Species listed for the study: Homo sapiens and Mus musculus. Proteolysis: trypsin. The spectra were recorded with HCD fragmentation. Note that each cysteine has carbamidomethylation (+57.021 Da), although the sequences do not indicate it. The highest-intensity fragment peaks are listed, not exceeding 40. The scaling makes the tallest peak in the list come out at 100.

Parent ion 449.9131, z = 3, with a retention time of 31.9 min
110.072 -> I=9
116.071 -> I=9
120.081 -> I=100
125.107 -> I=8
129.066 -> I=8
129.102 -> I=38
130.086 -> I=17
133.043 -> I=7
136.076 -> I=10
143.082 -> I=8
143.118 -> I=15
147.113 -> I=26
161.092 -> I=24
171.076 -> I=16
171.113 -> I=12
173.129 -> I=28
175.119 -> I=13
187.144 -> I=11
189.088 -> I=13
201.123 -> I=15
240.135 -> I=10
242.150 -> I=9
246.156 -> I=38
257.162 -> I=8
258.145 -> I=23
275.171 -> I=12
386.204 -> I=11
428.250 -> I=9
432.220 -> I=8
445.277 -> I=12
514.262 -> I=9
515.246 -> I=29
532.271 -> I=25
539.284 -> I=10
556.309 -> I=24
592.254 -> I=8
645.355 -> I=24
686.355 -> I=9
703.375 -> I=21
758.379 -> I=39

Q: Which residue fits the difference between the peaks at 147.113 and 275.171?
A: Measured gap 128.058 versus residue mass 128.059: a match to glutamine (Q).

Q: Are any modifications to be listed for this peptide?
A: No, nothing to report.

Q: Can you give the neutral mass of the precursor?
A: Multiplying (m/z − 1.00728) by 3 gives a neutral mass of 1346.717 Da.

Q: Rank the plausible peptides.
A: {"KLADQFLQEQK": 0.99}

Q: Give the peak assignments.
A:
120.081	Imm-F
129.102	y1-H2O
130.086	y1-NH3
147.113	y1
242.150	int. LQ
257.162	y2-H2O
258.145	y2-NH3
275.171	y2
386.204	y3-H2O
428.250	b4
514.262	y4-H2O
515.246	y4-NH3
532.271	y4
539.284	b5-NH3
556.309	b5
645.355	y5
686.355	b6-NH3
703.375	b6

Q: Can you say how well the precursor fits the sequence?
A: Compared with the calculated m/z (449.9137), the error amounts to -1.4 ppm.

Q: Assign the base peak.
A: It is Imm-F at m/z 120.081: the immonium ion of phenylalanine.

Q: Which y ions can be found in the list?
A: y1, y2, y4 and y5.